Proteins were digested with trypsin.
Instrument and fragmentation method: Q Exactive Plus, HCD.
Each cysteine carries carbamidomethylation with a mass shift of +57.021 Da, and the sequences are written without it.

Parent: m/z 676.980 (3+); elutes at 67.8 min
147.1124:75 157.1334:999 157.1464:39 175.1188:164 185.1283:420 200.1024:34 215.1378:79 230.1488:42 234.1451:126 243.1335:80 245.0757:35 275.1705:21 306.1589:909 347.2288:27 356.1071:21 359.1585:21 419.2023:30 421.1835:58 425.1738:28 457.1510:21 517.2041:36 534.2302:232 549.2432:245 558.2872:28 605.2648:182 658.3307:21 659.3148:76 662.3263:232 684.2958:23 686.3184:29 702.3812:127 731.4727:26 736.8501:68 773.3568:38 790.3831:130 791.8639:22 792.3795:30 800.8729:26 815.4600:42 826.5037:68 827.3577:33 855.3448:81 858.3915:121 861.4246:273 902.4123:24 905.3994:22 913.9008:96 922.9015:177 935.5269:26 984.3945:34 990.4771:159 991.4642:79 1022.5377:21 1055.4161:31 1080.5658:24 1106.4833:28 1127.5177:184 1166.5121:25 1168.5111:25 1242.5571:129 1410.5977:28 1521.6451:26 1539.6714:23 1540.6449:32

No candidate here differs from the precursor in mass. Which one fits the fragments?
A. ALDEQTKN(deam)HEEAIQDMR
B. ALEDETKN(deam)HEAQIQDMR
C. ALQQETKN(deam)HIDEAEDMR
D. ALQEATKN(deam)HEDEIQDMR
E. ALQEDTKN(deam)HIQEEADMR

B, sequence ALEDETKN(deam)HEAQIQDMR. b and y ion matches: 12 for A, 17 for B, 5 for C, 8 for D and 8 for E.

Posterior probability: 98%
Assigned peaks:
  157.1334 a2
  175.1188 y1
  185.1283 b2
  200.1024 internal-AQ
  215.1378 internal-LE-CO
  230.1488 internal-TK
  243.1335 internal-LE
  245.0757 internal-ED
  306.1589 y2
  421.1835 y3
  549.2432 y4
  662.3263 y5
  684.2958 b12(2+)
  773.3568 y6-NH3
  790.3831 y6
  791.8639 y13-H2O(2+)
  800.8729 y13(2+)
  858.3915 y14(2+)
  861.4246 y7
  902.4123 b8
  913.9008 y15-H2O(2+)
  922.9015 y15(2+)
  990.4771 y8
  1127.5177 y9
  1168.5111 b10
  1242.5571 y10